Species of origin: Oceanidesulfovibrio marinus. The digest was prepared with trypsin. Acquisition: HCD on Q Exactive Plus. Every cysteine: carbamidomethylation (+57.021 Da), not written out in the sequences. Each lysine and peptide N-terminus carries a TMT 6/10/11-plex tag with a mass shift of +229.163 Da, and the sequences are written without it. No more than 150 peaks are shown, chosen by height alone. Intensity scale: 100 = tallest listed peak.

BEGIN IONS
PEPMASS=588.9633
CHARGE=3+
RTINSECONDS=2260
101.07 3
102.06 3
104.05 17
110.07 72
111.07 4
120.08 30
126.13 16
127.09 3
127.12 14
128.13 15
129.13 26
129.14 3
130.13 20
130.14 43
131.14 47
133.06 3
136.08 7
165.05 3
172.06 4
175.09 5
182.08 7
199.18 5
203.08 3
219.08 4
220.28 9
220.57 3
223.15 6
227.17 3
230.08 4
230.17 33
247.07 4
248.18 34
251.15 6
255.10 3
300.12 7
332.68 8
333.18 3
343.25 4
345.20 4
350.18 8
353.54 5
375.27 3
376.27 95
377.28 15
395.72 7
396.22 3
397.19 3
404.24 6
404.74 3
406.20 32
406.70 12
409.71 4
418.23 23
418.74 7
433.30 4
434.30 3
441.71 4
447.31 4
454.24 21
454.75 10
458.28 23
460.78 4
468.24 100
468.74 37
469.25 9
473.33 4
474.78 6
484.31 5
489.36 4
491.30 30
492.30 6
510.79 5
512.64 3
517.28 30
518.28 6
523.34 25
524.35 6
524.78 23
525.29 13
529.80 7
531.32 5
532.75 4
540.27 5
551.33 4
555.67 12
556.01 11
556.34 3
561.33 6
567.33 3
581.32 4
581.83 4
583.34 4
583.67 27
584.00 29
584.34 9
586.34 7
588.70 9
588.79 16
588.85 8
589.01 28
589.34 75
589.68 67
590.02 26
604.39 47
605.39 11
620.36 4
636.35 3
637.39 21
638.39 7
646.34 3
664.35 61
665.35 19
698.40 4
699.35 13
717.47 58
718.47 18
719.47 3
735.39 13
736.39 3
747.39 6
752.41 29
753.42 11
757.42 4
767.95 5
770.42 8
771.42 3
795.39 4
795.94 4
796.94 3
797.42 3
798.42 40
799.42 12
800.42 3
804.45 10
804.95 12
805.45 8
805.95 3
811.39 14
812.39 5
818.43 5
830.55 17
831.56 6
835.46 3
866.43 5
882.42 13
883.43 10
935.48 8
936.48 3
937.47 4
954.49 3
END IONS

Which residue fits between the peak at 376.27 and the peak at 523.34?
They sit 147.07 apart, and that matches phenylalanine (F) (residue mass 147.07).

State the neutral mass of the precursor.
Mass (neutral) 1763.868 Da, computed as (m/z − 1.00728) × 3.

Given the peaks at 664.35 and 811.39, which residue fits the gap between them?
The gap amounts to 147.04; the matching residue is methionine (M) with oxidation at residue mass 147.04.

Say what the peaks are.
y1 +K: 376.27
y2 +F: 523.34
y3 +N: 637.39
y4 +D: 752.41
y6 +AM: 954.49
b3 +GTE: 517.28
b4 +F: 664.35
b5 +M(ox): 811.39
b6 +A: 882.42
y3-NH3: 620.36
y4-NH3: 735.39
y5-NH3: 866.43
y6-NH3: 937.47
b4-H2O: 646.34
b5-CH4SO: 747.39
b6-CH4SO: 818.43
a4: 636.35
imm(E): 102.06
imm(M): 104.05
imm(F): 120.08
intact tag: 230.17
reporter ion: 126.13
reporter ion: 127.12
reporter ion: 128.13
reporter ion: 129.13
reporter ion: 129.14
reporter ion: 130.13
reporter ion: 130.14
reporter ion: 131.14
y1 M+1: 377.28
b3 M+1: 518.28
y2 M+1: 524.35
y3 M+1: 638.39
b4 M+1: 665.35
y4-NH3 M+1: 736.39
y4 M+1: 753.42
b5 M+1: 812.39
b6 M+1: 883.43

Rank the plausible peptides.
GTEFM(ox)AMDNFK
Conf.: almost certain
Other possibilities: none

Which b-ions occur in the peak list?
b3, b4, b5 and b6.